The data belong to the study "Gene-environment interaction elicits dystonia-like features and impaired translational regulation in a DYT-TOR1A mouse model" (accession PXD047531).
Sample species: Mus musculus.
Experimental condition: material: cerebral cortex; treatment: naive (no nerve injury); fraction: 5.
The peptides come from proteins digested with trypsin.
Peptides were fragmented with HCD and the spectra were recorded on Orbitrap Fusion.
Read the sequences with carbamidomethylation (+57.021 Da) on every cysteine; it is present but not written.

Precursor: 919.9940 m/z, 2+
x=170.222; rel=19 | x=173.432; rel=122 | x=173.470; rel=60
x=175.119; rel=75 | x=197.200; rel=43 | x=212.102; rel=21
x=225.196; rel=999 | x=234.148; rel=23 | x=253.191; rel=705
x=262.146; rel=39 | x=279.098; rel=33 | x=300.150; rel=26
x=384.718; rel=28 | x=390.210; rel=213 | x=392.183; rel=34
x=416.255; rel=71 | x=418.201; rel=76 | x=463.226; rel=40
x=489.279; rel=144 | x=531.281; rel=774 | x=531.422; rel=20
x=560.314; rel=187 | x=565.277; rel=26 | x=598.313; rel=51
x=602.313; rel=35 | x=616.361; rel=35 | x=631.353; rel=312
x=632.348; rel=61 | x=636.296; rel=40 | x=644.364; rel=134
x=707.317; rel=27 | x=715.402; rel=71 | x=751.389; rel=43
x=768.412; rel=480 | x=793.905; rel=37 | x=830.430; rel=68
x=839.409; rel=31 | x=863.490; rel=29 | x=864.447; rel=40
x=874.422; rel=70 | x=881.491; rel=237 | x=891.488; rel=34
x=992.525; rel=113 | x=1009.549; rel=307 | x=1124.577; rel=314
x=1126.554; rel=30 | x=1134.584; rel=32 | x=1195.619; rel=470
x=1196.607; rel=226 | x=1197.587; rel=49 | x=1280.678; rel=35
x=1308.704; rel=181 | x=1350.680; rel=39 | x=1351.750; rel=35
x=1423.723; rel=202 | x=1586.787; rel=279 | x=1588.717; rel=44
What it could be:
  (+26.02)-LLYDLADQLHAAVGASR, probable
PTMs: an acetaldehyde adduct on the N-terminus
Calculated mass: 1837.9686 Da
Mass error: +2.6 ppm
Backbone bonds with an ion: 13 of 16
Protein: Electron transfer flavoprotein subunit alpha, mitochondrial (Etfa, Q99LC5)
Location: 233-249
Species: Mus musculus
Assigned peaks: 175.119 (y1), 225.196 (a2), 253.191 (b2), 279.098 (internal YD), 390.210 (y4), 392.183 (internal LYD), 416.255 (b3), 489.279 (y5), 531.281 (b4), 560.314 (y6), 598.313 (y12^2+), 631.353 (y7), 644.364 (b5), 715.402 (b6), 751.389 (y8-NH3), 768.412 (y8), 793.905 (y15^2+), 830.430 (b7), 863.490 (y9-H2O), 881.491 (y9), 992.525 (y10-NH3), 1009.549 (y10), 1124.577 (y11), 1195.619 (y12), 1308.704 (y13), 1423.723 (y14), 1586.787 (y15)